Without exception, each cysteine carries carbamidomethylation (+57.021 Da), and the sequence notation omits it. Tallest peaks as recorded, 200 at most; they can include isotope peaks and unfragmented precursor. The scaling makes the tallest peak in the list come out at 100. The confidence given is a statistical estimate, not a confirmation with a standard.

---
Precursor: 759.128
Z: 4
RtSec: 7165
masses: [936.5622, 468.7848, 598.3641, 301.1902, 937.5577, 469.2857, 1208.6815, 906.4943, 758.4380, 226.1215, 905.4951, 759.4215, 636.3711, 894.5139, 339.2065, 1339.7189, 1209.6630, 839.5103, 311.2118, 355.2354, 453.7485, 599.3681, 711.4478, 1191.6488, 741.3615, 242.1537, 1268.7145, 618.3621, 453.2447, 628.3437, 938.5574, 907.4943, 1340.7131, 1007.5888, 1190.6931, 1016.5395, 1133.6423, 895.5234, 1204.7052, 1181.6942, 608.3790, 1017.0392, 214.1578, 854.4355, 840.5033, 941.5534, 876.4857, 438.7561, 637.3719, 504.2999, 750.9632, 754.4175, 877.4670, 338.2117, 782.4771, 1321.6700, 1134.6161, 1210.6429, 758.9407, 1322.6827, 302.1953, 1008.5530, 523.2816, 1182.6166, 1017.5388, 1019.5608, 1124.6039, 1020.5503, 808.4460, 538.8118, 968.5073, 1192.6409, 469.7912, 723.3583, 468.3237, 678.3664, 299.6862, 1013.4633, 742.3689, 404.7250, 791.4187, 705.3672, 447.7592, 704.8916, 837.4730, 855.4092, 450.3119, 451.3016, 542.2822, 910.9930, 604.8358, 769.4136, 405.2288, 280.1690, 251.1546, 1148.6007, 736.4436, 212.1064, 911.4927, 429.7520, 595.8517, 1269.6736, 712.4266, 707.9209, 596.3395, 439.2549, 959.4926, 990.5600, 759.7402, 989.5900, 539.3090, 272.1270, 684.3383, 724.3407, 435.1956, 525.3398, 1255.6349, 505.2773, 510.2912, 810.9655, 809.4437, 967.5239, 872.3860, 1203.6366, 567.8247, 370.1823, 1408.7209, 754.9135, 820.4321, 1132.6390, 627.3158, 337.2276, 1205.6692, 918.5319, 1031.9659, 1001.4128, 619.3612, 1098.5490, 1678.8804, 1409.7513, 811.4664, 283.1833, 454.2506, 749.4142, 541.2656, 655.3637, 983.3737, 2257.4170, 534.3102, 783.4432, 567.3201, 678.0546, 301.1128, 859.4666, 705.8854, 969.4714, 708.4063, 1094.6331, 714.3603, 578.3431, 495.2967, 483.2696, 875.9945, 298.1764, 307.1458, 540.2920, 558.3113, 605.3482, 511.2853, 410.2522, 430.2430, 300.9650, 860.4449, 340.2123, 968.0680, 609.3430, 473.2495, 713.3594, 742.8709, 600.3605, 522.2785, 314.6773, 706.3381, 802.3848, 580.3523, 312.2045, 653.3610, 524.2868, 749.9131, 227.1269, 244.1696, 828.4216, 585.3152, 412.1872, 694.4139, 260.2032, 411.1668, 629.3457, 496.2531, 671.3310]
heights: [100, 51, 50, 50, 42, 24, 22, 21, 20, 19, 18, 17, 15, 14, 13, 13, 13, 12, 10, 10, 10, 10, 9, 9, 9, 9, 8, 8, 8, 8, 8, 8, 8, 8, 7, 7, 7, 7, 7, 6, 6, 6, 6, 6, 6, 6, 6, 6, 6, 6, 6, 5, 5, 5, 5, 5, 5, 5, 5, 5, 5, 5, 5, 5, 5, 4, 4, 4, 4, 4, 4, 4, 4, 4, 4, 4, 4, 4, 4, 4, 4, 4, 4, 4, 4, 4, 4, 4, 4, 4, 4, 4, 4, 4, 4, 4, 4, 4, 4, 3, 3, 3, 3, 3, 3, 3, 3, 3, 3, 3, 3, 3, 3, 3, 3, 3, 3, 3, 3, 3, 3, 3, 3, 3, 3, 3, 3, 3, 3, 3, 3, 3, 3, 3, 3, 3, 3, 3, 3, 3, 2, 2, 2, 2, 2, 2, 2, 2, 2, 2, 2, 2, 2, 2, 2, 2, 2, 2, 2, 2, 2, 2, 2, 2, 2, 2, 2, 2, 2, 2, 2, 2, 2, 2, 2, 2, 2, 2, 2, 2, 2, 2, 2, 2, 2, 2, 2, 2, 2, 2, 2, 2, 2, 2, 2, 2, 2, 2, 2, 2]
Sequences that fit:
* GGGYESESAYPN[Deamidated]AELVFLEIHNIHVMR: 60%
* GGGYESESAYPNAELVFLEIHNIHVMR with an M+1 precursor: 10%
The 1 Da shift has two readings: isotope or deamidation.
Neutral mass: 3032.483 Da
What each peak is (first sequence):
906.4943: y7
453.7485: y7^2+
907.4943: y7 isotope
754.4175: y12^2+
1019.5608: y8
968.5073: y16^2+
678.3664: y17^3+
704.8916: y11^2+
542.2822: y4
910.9930: y15^2+
769.4136: y6
1148.6007: y9
911.4927: y15^2+ isotope
959.4926: y16-H2O^2+
510.2912: y8^2+
810.9655: y13^2+
754.9135: y12^2+ isotope
811.4664: y13^2+ isotope
454.2506: y7^2+ isotope
655.3637: y5
983.3737: b10-H2O
828.4216: y21^3+

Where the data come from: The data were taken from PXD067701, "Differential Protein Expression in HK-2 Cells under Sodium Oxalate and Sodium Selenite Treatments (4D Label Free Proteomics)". Organism(s): Homo sapiens. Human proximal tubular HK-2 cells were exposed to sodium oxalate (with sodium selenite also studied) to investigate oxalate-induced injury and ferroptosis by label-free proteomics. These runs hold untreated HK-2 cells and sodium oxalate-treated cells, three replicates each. The sample: strain: HK-2; material: cells. Cleaved with trypsin. Fragmentation was carried out by HCD, with Q Exactive as the instrument.